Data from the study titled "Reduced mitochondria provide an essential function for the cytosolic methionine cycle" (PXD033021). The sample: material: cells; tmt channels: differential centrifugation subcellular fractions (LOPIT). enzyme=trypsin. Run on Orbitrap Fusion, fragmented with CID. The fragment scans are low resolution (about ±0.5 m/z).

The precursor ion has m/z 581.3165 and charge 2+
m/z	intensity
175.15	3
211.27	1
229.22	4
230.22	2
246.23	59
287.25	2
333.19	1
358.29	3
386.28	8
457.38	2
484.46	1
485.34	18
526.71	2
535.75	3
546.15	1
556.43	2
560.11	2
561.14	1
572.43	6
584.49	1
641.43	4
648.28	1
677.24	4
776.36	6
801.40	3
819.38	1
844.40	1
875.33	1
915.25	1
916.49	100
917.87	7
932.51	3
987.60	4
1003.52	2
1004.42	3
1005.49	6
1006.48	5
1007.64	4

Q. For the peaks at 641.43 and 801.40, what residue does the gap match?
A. That is a gap of 159.97, so it matches cysteine (C) with carbamidomethylation (residue mass 160.03).

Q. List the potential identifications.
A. (tmt)-GVVVGC(cam)DAR
P(correct): 99%
Also possible: -

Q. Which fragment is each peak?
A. 175.15 is y1, 246.23 is y2, 677.24 is y6, 776.36 is y7, 287.25 is b1, 386.28 is b2, 485.34 is b3, 641.43 is b5, 801.40 is b6, 916.49 is b7, 987.60 is b8, 229.22 is y2-NH3, 358.29 is a2, 457.38 is a3, 572.43 is precursor-H2O++

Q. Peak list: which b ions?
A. b1, b2, b3, b5, b6, b7 and b8.

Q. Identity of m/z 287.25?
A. m/z 287.25 is b1: the first residue (G), charge 1+.

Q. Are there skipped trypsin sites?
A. Missed sites: 0.